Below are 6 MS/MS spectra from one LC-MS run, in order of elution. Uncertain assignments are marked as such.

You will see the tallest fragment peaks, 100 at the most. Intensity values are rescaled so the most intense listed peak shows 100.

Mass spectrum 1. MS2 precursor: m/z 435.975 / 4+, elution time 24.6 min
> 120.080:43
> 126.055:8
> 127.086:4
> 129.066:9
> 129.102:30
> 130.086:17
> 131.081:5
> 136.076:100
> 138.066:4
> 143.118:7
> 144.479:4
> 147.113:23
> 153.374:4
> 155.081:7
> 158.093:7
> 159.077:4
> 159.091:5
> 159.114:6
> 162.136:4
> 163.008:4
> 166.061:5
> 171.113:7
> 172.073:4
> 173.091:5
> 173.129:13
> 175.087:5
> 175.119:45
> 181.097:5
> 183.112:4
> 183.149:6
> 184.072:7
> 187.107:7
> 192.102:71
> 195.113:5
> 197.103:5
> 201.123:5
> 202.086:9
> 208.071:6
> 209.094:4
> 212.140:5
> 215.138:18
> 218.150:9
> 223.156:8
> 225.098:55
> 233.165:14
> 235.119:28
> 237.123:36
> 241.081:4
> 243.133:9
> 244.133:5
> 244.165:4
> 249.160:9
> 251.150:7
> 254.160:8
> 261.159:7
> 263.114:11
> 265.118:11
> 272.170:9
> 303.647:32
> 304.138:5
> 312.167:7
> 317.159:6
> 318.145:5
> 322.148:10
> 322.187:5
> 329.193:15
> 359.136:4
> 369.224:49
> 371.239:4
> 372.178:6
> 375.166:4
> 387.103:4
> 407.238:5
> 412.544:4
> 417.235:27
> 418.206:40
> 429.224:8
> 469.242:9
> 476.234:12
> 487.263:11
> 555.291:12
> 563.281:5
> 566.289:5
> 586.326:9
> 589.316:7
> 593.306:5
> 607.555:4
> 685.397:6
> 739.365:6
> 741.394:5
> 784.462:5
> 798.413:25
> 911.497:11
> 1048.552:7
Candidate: YTPPPHHIGK(cm)GEPRP
Chance of being right: 0.75
Annotated peaks:
136.076	immonium Y
369.224	y3
237.123	a2
798.413	y7
555.291	y5
265.118	b2
911.497	y8
272.170	y2
429.224	internal PPPH
254.160	y2-H2O
1048.552	y9
372.178	internal PHH
741.394	y6
593.306	y10^2

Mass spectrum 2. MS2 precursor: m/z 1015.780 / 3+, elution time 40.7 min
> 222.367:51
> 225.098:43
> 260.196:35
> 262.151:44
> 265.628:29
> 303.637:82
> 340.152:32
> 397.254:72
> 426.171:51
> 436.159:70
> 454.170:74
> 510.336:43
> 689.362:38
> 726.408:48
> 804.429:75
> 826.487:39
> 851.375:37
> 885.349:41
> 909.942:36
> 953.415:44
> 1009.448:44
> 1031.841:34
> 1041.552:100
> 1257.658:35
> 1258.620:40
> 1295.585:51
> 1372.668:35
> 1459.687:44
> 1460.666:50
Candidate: NDSHPSSDKEEGEATSDSESEVSEIHIK with an M+2 precursor
Chance of being right: 0.90
Modified residues: none | Formula: C122H191N35O56 | Bond coverage: 8 of 27 | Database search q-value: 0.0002
Annotated peaks:
1041.552	y9
454.170	b4
397.254	y3
436.159	b4-H2O
426.171	a4
1295.585	y24^2
726.408	y6
1009.448	parent-NH3^3
1459.687	y13
225.098	internal SH
510.336	y4
885.349	b17-NH3^2
1372.668	y12
260.196	y2

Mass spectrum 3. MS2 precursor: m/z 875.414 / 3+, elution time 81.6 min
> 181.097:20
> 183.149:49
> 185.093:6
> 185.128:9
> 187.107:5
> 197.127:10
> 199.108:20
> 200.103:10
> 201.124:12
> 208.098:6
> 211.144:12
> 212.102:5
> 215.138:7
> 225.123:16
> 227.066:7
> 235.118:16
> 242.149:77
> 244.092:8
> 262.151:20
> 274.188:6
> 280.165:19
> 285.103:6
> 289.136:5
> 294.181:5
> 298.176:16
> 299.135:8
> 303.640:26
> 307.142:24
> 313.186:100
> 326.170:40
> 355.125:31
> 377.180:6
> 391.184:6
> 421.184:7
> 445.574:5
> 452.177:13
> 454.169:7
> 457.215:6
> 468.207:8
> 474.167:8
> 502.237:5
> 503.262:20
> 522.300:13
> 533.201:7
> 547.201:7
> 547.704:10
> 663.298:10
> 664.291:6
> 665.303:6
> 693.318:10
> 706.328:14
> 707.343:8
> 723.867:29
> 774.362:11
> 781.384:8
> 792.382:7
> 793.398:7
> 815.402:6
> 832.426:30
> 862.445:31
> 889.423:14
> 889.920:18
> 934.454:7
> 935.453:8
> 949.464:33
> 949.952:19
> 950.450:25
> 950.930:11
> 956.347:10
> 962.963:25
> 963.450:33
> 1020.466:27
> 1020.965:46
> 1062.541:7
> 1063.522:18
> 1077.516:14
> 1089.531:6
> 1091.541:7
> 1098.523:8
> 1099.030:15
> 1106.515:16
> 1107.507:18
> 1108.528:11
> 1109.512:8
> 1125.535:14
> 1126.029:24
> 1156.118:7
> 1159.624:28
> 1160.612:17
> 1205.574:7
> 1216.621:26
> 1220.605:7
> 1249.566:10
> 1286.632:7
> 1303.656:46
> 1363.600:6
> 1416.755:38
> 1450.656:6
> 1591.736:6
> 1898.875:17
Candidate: DAPHSEGDM(ox)HLLSGPLSPNESFLR with an M+2 precursor
Chance of being right: 0.99
Modified residues: oxidation on M9 | Formula: C112H172N32O39S | Bond coverage: 12 of 23 | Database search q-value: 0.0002
Annotated peaks:
1303.656	y12
326.170	y5^2
1416.755	y13
949.464	y8
862.445	y7
1159.624	y10
1216.621	y11
522.300	y4
956.347	b9
547.704	b10^2 iso1
1062.541	y9
547.201	b10^2
421.184	b4
1286.632	y12-NH3

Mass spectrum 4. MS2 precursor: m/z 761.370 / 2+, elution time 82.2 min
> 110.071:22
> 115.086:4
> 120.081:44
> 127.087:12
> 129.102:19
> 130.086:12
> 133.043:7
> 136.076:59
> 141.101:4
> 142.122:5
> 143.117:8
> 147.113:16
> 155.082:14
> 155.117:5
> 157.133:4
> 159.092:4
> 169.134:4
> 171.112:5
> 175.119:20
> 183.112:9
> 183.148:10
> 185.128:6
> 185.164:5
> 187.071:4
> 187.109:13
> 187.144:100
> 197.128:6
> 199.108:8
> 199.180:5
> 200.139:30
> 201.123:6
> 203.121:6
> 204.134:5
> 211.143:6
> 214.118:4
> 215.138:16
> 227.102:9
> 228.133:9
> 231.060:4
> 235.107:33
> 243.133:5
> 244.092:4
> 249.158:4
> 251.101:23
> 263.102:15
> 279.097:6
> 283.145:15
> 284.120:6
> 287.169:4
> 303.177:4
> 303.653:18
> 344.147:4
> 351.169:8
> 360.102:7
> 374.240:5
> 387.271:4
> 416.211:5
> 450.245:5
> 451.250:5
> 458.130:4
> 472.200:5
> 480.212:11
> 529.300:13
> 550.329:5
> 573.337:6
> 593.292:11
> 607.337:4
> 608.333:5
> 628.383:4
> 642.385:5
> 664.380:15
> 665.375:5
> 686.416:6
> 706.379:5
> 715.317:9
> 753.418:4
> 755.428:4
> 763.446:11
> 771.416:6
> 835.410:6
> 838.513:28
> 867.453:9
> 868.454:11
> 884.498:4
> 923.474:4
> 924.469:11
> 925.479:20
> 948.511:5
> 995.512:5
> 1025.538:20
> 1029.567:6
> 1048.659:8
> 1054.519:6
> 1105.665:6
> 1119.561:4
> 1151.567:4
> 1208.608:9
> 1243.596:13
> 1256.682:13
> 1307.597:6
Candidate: TLN(deam)DELEIIEGM(ox)K
Chance of being right: 0.85
Could also be: TLN(deam)DELELIEGM(ox)K (0.10)
I/L variants: identical fragment masses.
Modified residues: deamidation on N3 and oxidation on M12 | Formula: C64H108N14O26S | Bond coverage: 7 of 12
Annotated peaks for the first candidate:
187.144	a2
129.102	y1-H2O
215.138	b2
147.113	y1
1243.596	y11-CH4SO
529.300	y5-CH4SO
130.086	y1-NH3
593.292	y5
480.212	y4
351.169	y3
1307.597	y11
197.128	b2-H2O
416.211	y4-CH4SO
706.379	y6
948.511	y8
642.385	y6-CH4SO
287.169	y3-CH4SO

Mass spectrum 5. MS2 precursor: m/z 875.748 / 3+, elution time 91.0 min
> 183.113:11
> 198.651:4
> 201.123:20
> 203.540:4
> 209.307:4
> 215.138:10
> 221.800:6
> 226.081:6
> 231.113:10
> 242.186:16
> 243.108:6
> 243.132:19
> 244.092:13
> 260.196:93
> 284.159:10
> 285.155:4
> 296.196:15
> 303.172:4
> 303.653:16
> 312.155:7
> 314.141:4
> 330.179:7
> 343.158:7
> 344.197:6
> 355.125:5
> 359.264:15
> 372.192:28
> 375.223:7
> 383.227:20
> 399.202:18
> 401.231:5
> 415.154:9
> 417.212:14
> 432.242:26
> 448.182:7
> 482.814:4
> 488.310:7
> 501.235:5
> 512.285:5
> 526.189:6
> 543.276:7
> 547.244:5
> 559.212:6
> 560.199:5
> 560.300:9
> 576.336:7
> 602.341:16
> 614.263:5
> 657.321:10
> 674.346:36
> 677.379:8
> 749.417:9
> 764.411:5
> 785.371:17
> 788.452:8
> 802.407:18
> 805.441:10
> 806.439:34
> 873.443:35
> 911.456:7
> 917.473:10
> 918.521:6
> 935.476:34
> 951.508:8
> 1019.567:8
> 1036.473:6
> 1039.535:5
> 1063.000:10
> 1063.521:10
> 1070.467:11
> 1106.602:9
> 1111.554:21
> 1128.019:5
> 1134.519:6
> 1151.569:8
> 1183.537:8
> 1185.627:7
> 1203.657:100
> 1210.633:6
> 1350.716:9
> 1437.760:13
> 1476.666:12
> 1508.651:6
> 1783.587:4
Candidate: AGDQQSEAEM(ox)SSTWSAGRLLELSR
Chance of being right: 0.35
Annotated peaks:
244.092	b3
1063.521	y19^2
911.456	y16-NH3^2
226.081	b3-H2O
355.125	b4-NH3

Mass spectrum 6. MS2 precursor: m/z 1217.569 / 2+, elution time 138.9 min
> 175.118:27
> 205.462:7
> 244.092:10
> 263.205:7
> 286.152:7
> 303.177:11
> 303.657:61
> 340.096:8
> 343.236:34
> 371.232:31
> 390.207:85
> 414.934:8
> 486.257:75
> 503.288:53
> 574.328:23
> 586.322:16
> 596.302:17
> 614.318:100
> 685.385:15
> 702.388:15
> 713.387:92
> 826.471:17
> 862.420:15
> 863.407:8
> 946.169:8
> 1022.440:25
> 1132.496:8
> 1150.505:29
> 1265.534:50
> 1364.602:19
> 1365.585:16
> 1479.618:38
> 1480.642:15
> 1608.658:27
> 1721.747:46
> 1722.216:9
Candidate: (fo)-KTLDQVLEDVDQC(cam)C(cam)QALSQR
Chance of being right: 0.90
Modified residues: formylation on the N-terminus, carbamidomethylation on C13 and carbamidomethylation on C14 | Formula: C98H164N30O38S2 | Bond coverage: 17 of 19 | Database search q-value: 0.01
Annotated peaks:
614.318	b5
713.387	b6
390.207	y3
486.257	b4
503.288	y4
1265.534	y10
1721.747	y14
1479.618	y12
343.236	a3
371.232	b3
1150.505	y9
1608.658	y13
175.118	y1
1022.440	y8
574.328	y5
1364.602	y11
826.471	b7
596.302	b5-H2O
586.322	a5
862.420	y7
702.388	y6
685.385	a6
303.177	y2
244.092	internal DQ
1132.496	y9-H2O
286.152	y2-NH3

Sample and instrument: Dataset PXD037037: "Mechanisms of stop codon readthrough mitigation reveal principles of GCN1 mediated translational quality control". Species in the dataset: Caenorhabditis elegans and Homo sapiens. Enzymatic digestion was performed using trypsin. Fragmentation was carried out by HCD, with Q Exactive HF as the instrument.